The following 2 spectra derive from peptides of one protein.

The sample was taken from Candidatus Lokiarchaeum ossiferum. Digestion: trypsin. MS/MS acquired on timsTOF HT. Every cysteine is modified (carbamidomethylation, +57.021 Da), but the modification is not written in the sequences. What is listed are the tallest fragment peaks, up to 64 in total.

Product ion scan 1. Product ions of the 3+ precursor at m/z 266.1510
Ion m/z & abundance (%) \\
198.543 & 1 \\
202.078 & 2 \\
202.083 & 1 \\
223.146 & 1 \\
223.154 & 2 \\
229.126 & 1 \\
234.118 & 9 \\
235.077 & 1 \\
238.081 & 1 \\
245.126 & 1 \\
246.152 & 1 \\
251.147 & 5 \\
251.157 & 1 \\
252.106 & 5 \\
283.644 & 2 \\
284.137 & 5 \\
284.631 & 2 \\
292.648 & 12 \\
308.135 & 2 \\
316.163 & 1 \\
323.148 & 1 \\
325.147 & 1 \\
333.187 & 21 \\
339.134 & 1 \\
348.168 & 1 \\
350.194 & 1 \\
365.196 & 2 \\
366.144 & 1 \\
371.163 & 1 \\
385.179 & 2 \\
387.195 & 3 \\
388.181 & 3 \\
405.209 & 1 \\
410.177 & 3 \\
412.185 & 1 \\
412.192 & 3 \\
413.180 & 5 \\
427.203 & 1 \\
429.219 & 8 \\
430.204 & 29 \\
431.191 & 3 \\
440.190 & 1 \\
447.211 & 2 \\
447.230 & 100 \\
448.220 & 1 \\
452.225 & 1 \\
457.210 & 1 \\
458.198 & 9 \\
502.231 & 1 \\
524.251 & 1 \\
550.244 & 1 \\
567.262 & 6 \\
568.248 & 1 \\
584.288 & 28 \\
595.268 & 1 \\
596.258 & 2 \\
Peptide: VLHNSAR (prob. 99%)
Assignments:
internal NS: 202.083
y2-NH3: 229.126
internal HN: 252.106
y5-H2O++: 283.644
y5-NH3++: 284.137
y5++: 292.648
y3-NH3: 316.163
y3: 333.187
internal HNSA: 410.177
y4-H2O: 429.219
y4-NH3: 430.204
y4: 447.230
internal LHNS: 452.225
y5-NH3: 567.262
y5: 584.288

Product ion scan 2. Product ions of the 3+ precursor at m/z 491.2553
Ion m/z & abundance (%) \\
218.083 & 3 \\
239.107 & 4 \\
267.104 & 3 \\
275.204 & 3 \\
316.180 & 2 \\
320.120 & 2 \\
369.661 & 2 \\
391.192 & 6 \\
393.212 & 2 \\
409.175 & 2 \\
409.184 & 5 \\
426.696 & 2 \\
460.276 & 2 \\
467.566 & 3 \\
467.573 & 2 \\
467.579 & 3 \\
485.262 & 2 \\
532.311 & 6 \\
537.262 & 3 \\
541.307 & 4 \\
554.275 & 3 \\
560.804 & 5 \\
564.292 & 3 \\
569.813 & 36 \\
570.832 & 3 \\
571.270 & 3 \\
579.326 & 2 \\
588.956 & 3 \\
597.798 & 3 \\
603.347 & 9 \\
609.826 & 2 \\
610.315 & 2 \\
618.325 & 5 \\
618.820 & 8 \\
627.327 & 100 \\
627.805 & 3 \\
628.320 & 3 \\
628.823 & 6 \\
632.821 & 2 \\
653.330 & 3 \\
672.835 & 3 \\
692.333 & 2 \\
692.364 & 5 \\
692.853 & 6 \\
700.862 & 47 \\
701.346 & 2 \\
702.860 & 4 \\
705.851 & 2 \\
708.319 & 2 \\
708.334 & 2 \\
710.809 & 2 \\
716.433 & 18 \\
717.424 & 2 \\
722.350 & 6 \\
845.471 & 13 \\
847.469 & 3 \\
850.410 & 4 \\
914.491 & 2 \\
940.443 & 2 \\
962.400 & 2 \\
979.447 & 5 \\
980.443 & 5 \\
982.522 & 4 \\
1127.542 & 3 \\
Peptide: AFDGVHELAQEKK (prob. 99%)
Assignments:
y2: 275.204
b7-H2O++: 369.661
internal DGVH: 409.184
y12+++: 467.579
parent-H2O+++: 485.262
y4: 532.311
y9++: 541.307
y10-H2O++: 560.804
y10++: 569.813
y5: 603.347
y11-H2O++: 618.325
y11-NH3++: 618.820
y11++: 627.327
y12++: 700.862
y6: 716.433
y7: 845.471
b9: 940.443
y8: 982.522

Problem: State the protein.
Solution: Glutamate dehydrogenase (NEF87_004432, A0ABY6HZ48).

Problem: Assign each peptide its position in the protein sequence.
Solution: VLHNSAR (60-66), AFDGVHELAQEKK (380-392).

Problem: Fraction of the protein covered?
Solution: Residues covered: 20; residues in the protein: 418; coverage: 5%.